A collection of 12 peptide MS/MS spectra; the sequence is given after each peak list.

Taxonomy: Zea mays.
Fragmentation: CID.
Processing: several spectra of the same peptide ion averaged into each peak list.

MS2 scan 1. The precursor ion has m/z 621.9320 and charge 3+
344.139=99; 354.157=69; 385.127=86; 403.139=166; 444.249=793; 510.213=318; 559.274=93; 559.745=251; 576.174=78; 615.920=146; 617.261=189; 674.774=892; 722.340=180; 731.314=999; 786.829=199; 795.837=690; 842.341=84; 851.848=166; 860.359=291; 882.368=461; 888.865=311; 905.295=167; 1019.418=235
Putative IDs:
1) SGEELDDVHC(cam)YDPATR (high, 99%)
Mods: carbamidomethylation on C10; Explained intensity: 95%; Bonds covered: 12 of 15
Assignments:
mz,ion
344.14,int LDD
385.13,b4-H2O
403.14,b4
444.25,y4
510.21,y8++
559.27,y5
559.75,y9++
576.17,int HC(cam)YD
615.92,precursor-H2O+++
617.26,y10++
674.77,y11++
722.34,y6
731.31,y12++
786.83,y13-H2O++
795.84,y13++
851.85,y14-NH3++
860.36,y14++
882.37,y7
888.87,y15++
1019.42,y8

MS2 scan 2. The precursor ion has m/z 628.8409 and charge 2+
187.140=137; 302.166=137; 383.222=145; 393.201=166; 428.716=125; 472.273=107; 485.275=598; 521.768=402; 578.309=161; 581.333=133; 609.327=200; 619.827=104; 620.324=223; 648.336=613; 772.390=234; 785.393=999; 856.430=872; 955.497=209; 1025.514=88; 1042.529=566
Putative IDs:
1) TISVAHYPVNR (high, 99%)
Mods: none; Explained intensity: 99%; Bonds covered: 7 of 10
Assignments:
mz,ion
187.14,a2
302.17,b3
383.22,b4-H2O
393.20,y6++
428.72,y7++
472.27,b5
485.28,y4
521.77,y9++
578.31,y10++
581.33,a6
609.33,b6
619.83,precursor-H2O++
620.32,precursor-NH3++
648.34,y5
772.39,b7
785.39,y6
856.43,y7
955.50,y8
1042.53,y9

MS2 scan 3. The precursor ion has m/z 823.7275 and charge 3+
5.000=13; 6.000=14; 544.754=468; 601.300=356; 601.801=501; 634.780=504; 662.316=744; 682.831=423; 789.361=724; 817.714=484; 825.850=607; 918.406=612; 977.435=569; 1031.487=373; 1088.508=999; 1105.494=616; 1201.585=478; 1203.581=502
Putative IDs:
1) RDVYGAWEQYLGLEHTDTTSK (fairly high, 90%)
Mods: none; Explained intensity: 87%; Bonds covered: 8 of 20
Assignments:
mz,ion
544.75,y10++
601.30,y11++
601.80,y11++ M+1
634.78,b10++
662.32,b6
682.83,y12++
789.36,y7
817.71,precursor-H2O+++
918.41,y8
977.44,b8
1031.49,y9
1088.51,y10
1105.49,b9
1201.59,y11

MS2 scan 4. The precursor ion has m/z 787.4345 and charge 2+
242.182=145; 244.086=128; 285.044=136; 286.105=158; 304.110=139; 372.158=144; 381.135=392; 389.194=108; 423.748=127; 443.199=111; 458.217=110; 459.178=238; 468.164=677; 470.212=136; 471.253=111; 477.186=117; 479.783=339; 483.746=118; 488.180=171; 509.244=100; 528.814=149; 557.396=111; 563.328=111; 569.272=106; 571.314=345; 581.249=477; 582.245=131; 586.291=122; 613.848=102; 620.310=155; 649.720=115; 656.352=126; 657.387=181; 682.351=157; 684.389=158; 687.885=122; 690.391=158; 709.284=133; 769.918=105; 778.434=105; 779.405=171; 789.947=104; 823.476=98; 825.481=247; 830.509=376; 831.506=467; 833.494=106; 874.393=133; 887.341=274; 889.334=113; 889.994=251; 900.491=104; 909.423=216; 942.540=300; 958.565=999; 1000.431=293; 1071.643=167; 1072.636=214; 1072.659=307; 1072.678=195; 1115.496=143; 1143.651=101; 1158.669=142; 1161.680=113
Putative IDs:
1) QASESLQC(cam)LLAIIK (fairly high, 90%)
Mods: carbamidomethylation on C8; Explained intensity: 30%; Bonds covered: 6 of 13
Assignments:
mz,ion
242.18,y2-H2O
286.11,int SES-H2O
304.11,int SES
458.22,int ESLQ
479.78,y8++
557.40,y5
687.89,y12++
778.43,precursor-H2O++
830.51,y7
887.34,b8-NH3
958.57,y8
1000.43,b9-NH3
1071.64,y9
1072.64,y9 M+1
1158.67,y10

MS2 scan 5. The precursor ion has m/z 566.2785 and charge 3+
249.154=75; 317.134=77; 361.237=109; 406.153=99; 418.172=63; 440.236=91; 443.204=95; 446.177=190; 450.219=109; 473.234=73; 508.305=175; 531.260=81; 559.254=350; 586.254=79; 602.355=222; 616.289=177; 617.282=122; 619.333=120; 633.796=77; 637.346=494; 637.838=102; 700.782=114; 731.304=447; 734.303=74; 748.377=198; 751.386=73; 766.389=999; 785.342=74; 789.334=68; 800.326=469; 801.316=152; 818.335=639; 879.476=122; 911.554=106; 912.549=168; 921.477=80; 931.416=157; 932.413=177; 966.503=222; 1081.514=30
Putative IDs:
1) RC(cam)EIGDSLEEFLTK (high, 99%)
Mods: carbamidomethylation on C2; Explained intensity: 79%; Bonds covered: 10 of 13
Assignments:
mz,ion
317.13,b2
361.24,y3
406.15,int EEF
418.17,a3
440.24,y7++
446.18,b3
508.31,y4
531.26,a4
559.25,b4
586.25,b10-H2O++
616.29,b5
617.28,b5 M+1
619.33,y5-H2O
637.35,y5
731.30,b6
748.38,y6-H2O
766.39,y6
800.33,b7-H2O
801.32,b7-NH3
818.34,b7
879.48,y7
931.42,b8
932.41,b8 M+1
966.50,y8
1081.51,y9

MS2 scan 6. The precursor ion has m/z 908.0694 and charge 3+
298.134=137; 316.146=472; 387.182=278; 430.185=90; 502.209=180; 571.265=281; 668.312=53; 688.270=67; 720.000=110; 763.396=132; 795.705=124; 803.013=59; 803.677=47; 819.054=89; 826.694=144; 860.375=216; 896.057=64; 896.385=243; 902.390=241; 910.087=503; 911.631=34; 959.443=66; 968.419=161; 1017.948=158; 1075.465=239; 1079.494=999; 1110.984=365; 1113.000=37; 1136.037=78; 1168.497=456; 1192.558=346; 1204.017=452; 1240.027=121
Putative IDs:
1) (ac)-TTAADADVDDYHHSDGFVMSDVLAK (fairly high, 90%)
Mods: acetylation on the N-terminus; Explained intensity: 50%; Bonds covered: 9 of 24
Assignments:
mz,ion
298.13,b3-H2O
316.15,b3
387.18,b4
502.21,b5
688.27,b7
763.40,y7
803.01,y22+++
826.69,y23+++
860.38,y24+++
968.42,y17++
1017.95,y18++
1075.47,y19++
1110.98,y20++
1168.50,y21++
1204.02,y22++

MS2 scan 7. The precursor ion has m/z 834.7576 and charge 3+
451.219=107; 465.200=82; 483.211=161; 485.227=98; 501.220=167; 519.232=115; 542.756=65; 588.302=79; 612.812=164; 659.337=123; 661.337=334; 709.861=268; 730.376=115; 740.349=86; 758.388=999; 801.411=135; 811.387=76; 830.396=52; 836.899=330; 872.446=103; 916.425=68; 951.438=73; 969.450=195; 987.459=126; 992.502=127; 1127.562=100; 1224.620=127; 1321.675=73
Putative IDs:
1) SATSTAPAAASAPPPPPSAAAAAAVGADR (fairly high, 90%)
Mods: none; Explained intensity: 79%; Bonds covered: 12 of 28
Assignments:
mz,ion
501.22,b6-H2O
519.23,b6
588.30,y6
612.81,y14++
659.34,y7
661.34,y15++
709.86,y16++
730.38,y8
740.35,b9-H2O
758.39,y17++
801.41,y9
811.39,b10-H2O
872.45,y10
916.43,b11
969.45,b12-H2O
987.46,b12
992.50,y23++
1127.56,y13
1224.62,y14
1321.68,y15

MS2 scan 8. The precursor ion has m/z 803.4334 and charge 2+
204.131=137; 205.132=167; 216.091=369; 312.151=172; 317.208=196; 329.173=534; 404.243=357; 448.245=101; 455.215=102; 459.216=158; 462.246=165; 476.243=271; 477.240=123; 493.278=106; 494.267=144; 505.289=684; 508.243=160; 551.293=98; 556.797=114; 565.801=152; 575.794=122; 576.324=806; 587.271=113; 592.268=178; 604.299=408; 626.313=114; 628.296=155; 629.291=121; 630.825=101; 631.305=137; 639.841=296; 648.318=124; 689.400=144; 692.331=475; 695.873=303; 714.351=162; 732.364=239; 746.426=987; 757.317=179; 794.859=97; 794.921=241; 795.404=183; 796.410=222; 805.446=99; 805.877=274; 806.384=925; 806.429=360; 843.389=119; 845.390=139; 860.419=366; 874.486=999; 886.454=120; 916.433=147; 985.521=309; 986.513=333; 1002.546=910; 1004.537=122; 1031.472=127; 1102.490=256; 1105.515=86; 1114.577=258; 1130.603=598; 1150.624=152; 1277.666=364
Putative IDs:
1) SQLFQQQGIATSIGK (high, 99%)
Mods: none; Explained intensity: 63%; Bonds covered: 12 of 14
Assignments:
mz,ion
204.13,y2
216.09,b2
312.15,b3-NH3
317.21,y3
329.17,b3
404.24,y4
448.25,a4
459.22,b4-NH3
476.24,b4
477.24,b4 M+1
505.29,y5
556.80,y11-H2O++
565.80,y11++
576.32,y6
587.27,b5-NH3
604.30,b5
630.83,y12-NH3++
689.40,y7
695.87,y13++
714.35,b6-H2O
732.36,b6
746.43,y8
794.92,precursor-NH3++
843.39,b7-NH3
860.42,b7
874.49,y9
985.52,y10-NH3
986.51,y10-NH3 M+1
1002.55,y10
1130.60,y11
1277.67,y12

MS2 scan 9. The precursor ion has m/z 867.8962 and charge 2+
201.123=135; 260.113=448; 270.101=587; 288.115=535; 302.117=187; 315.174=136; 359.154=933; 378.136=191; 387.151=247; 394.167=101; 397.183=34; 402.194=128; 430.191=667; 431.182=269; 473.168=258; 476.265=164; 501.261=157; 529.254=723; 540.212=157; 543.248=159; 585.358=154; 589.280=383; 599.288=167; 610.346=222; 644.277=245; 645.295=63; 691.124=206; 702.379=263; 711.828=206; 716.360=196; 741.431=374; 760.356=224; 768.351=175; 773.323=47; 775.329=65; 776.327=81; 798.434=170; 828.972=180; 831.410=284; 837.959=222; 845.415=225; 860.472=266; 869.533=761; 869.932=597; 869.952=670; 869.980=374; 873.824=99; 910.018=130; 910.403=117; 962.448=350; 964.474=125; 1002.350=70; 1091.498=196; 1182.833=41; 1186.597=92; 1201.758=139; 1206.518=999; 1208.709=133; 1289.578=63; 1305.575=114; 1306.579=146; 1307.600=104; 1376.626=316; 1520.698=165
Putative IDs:
1) (ac)-SSAAAVDEMELDGIER (high, 99%)
Mods: acetylation on the N-terminus; Explained intensity: 46%; Bonds covered: 9 of 15
Assignments:
mz,ion
260.11,a3
270.10,b3-H2O
288.12,b3
359.15,b4
402.19,a5
430.19,b5
501.26,a6
529.25,b6
589.28,y5
644.28,b7
702.38,y6
773.32,b8
831.41,y7
962.45,y8
1091.50,y9
1206.52,y10
1305.58,y11
1306.58,y11 M+1
1307.60,y11 M+2
1376.63,y12

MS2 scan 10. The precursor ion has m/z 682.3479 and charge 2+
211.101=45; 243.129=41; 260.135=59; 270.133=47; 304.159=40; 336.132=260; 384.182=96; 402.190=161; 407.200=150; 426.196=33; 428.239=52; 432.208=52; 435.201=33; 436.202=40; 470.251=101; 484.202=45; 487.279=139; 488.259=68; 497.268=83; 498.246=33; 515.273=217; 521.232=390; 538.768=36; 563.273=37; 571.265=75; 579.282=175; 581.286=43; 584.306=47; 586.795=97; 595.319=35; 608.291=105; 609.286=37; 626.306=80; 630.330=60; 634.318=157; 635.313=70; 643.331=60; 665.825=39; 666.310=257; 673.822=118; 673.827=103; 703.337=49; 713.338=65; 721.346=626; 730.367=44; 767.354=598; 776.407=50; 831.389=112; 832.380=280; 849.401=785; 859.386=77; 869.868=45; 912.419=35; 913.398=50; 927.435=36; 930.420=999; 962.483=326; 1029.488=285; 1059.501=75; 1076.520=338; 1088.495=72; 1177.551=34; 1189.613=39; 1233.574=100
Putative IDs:
1) SSLNLQSIGDMAK (high, 99%)
Mods: none; Explained intensity: 51%; Bonds covered: 7 of 12
Assignments:
mz,ion
384.18,b4-H2O
402.19,b4
428.24,int SLNL
487.28,a5
497.27,b5-H2O
498.25,b5-NH3
515.27,b5
521.23,y5
538.77,y10++
586.80,y11-NH3++
595.32,y11++
626.31,b6-NH3
634.32,y6
635.31,y6 M+1
643.33,b6
673.83,precursor-NH3++
703.34,y7-H2O
713.34,b7-NH3
721.35,y7
730.37,b7
831.39,y8-H2O
832.38,y8-NH3
849.40,y8
962.48,y9
1059.50,y10-NH3
1076.52,y10
1189.61,y11

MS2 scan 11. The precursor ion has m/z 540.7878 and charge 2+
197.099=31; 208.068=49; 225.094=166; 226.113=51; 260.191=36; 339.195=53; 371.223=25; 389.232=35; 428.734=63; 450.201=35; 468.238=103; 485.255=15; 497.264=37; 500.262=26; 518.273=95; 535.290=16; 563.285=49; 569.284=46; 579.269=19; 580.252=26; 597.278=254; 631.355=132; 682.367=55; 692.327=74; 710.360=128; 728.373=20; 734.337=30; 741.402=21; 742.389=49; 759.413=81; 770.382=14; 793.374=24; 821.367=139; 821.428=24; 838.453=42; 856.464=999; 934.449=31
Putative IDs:
1) SHPQIEELK (high, 99%)
Mods: none; Explained intensity: 91%; Bonds covered: 8 of 8
Assignments:
mz,ion
197.10,a2
225.09,b2
226.11,int PQ
260.19,y2
339.20,int PQI
371.22,y3-H2O
389.23,y3
428.73,y7++
450.20,b4
468.24,int PQIE
485.26,int IEEL
497.26,y8++
500.26,y4-H2O
518.27,y4
535.29,a5
563.29,b5
597.28,int PQIEE
631.36,y5
692.33,b6
710.36,int PQIEEL
741.40,y6-H2O
742.39,y6-NH3
759.41,y6
793.37,a7
821.37,b7
838.45,y7-H2O
856.46,y7
934.45,b8

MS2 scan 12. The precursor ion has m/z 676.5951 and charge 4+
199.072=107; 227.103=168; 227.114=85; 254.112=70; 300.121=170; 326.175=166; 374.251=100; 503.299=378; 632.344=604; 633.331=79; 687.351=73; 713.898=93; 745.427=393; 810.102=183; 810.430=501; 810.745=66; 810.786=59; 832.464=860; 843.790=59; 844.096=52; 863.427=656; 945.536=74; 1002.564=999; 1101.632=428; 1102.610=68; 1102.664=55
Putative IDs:
1) SSTGGDDGAKKSWPEVVGLSLEEAKR (fairly high, 90%)
Mods: none; Explained intensity: 76%; Bonds covered: 11 of 25
Assignments:
mz,ion
227.10,int PE
326.18,int PEV
374.25,y3
503.30,y4
632.34,y5
713.90,y13++
745.43,y6
810.10,y23+++
810.43,y23+++ M+1
832.46,y7
843.79,y24+++
945.54,y8
1002.56,y9
1101.63,y10